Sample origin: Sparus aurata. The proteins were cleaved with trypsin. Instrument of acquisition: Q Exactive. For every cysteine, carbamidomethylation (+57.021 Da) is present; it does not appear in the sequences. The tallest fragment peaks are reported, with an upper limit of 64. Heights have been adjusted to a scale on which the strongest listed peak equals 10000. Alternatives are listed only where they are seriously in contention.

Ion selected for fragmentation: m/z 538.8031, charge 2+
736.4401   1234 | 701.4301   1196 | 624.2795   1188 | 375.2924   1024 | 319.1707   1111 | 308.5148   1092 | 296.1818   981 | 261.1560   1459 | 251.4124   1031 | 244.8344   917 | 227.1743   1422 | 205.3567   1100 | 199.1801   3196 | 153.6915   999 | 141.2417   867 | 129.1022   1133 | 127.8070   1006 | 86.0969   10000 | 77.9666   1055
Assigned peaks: y2 +NK at 261.16 | b2 +LL at 227.17 | y1-H2O at 129.10 | a2 at 199.18 | imm(L/I) at 86.10
Best match: LLEAIFENK
Estimated confidence: 90%
Elemental formula: C50H81N11O15; Error: +0.3 ppm; Share of listed intensity explained: 54%; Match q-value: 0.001; Taxon: Sparus aurata